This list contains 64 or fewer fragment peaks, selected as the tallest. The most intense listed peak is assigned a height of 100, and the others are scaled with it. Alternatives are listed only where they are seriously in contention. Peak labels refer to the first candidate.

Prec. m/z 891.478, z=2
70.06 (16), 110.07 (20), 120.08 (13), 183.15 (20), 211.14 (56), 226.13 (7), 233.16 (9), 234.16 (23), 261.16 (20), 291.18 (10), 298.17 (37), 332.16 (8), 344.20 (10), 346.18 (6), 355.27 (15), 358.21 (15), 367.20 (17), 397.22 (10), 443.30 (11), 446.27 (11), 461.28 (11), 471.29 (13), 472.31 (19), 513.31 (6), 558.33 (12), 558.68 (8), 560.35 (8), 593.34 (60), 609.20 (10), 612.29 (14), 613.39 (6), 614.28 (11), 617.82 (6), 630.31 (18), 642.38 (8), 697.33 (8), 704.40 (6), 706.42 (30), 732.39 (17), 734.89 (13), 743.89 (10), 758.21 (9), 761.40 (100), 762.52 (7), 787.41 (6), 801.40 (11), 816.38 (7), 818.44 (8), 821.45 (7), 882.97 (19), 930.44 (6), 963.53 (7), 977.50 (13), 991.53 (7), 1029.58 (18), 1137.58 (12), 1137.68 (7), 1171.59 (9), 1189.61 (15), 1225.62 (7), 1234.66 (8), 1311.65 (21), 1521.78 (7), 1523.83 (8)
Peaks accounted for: {"y3 +HIQ": 397.22, "y5 +PV": 593.34, "y6 +I": 706.42, "y7 +D": 821.45, "y11": 1137.58, "y13 +SS": 1311.65, "y15 +PI": 1521.78, "y15²⁺": 761.40, "b2 +FL": 261.16, "b3 +P": 358.21, "b4 +I": 471.29, "b5 +S": 558.33, "b7 +SS": 732.39, "b12": 1189.61, "b16²⁺": 818.44, "b8-H2O": 801.40, "b12-H2O": 1171.59, "a2": 233.16, "a4": 443.30, "internal-LP-CO": 183.15, "internal-LP": 211.14, "internal-PIS": 298.17, "imm. P": 70.06, "imm. H": 110.07, "imm. F": 120.08}
Rank 1: FLPISSSSAADIPVHIQ
Certainty: 99%
Runners-up: none found
Mods: none; Formula: C81H128N20O25; Monoisotopic mass: 1780.9359 Da; Intensity explained: 58%; Bonds covered: 11 of 16; Observed mass: 1780.941 Da

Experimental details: Protein digestion was performed with trypsin. The technique used to fragment the peptides was CID.